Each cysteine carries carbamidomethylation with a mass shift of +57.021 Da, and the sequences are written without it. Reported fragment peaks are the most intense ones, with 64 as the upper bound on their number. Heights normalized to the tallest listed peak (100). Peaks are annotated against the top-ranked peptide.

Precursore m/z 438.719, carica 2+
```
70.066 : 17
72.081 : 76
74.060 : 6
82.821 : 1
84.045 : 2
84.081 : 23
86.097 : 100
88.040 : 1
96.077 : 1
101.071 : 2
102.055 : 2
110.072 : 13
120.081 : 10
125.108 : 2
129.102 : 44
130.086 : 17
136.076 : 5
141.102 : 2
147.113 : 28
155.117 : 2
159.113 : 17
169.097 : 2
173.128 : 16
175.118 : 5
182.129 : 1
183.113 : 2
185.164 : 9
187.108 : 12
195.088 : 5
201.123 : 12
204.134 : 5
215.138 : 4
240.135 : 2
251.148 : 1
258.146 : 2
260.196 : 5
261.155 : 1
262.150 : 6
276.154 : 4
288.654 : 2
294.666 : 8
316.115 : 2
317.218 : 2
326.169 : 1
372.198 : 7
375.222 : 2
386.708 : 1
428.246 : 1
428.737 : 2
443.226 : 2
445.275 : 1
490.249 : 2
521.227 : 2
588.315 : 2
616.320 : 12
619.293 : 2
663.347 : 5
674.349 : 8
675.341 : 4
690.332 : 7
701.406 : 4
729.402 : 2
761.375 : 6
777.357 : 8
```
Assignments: 72.081 Imm-V | 129.102 y1-H2O | 147.113 y1 | 84.081 Imm-K-NH3 | 130.086 y1-NH3 | 159.113 a2 | 187.108 b2 | 777.357 y7 | 690.332 y6 | 276.154 y2 | 490.249 y4 | 240.135 b3-H2O | 619.293 y5 | 375.222 y3 | 102.055 Imm-E | 169.097 b2-H2O | 84.045 Imm-E-H2O | 258.146 b3 | 316.115 int AED | 88.040 Imm-D
Top candidate: VSAEDVEK - confident
Mods: none; Molecular formula: C36H61N9O16; Calculated monoisotopic mass: 875.4236 Da; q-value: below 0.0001; Taxon: Nasonia vitripennis; Observed mass: 875.423 Da; Residues the ladder does not order: none

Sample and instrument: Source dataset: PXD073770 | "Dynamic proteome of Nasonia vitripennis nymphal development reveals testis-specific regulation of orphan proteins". The sample analysed here came from Nasonia vitripennis. Protein digestion was performed with trypsin. The experiment used Q Exactive HF as its mass spectrometer.